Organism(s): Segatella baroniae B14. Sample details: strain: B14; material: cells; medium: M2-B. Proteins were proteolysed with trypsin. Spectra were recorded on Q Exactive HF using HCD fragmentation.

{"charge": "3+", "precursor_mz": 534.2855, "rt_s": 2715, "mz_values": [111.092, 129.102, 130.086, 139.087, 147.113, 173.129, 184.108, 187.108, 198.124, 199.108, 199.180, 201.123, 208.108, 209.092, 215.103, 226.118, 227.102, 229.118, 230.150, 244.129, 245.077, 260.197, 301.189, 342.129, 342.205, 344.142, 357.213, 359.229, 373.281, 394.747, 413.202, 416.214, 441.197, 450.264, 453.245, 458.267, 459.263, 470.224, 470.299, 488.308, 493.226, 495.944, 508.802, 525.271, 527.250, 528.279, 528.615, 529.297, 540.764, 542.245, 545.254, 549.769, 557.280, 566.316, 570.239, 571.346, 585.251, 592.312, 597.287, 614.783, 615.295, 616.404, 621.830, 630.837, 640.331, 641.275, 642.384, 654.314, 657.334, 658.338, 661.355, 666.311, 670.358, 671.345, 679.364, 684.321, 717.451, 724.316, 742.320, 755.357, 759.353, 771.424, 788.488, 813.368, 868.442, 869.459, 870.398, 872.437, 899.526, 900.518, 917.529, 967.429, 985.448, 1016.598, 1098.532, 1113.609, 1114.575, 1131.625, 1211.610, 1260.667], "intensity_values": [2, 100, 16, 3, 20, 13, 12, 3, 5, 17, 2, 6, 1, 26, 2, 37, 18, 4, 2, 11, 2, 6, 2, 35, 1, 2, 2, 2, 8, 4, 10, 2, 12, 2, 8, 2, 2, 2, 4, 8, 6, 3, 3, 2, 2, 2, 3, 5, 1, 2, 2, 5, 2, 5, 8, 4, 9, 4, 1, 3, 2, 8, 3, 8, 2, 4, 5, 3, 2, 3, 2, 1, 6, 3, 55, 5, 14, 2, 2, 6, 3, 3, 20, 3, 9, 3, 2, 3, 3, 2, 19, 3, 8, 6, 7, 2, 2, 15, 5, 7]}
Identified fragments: y1 +K 147.11 | y2 +I 260.20 | y3 +L 373.28 | y4 +D 488.31 | y5 +K 616.40 | y6 +T 717.45 | y6++ 359.23 | y7 +A 788.49 | y7++ 394.75 | y8 +E 917.53 | y9 +V 1016.60 | y9++ 508.80 | y10 +D 1131.63 | y10++ 566.32 | y11 +E 1260.67 | y11++ 630.84 | y12++ +P 679.36 | y12+++ 453.25 | y13+++ +K 495.94 | b2 +DK 244.13 | b4 +PE 470.22 | b5 +D 585.25 | b6 +V 684.32 | b7 +E 813.37 | b9 +AT 985.45 | b9++ 493.23 | b10++ +K 557.28 | b11++ +D 614.78 | y1-H2O 129.10 | y1-NH3 130.09 | y4-H2O 470.30 | y8-H2O 899.53 | y8-H2O++ 450.26 | y10-H2O 1113.61 | y11-H2O++ 621.83 | y12-H2O++ 670.36 | b2-H2O 226.12 | b2-NH3 227.10 | b6-H2O 666.31 | b9-H2O 967.43 | precursor-H2O+++ 528.28 | precursor-NH3+++ 528.62 | int. DV-CO 187.11 | int. VE-CO 201.12 | int. DV 215.10 | int. VE 229.12 | int. TK 230.15 | int. ED 245.08 | int. ATK 301.19 | int. PED 342.13 | int. DLI 342.21 | int. EDV 344.14 | int. KDL 357.21 | int. ATKD 416.21 | int. PEDV 441.20 | int. PEDVE 570.24 | int. PEDVEA 641.28
Best match: DKPEDVEATKDLIK - near certain, 99%
Calculated monoisotopic mass: 1599.8356 Da | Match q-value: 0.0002 | Protein match: TPR domain protein (PBR_1107, D8E017) | Location: 33-46 | Measured neutral mass: 1599.835 Da | Residues whose order the peaks leave open: none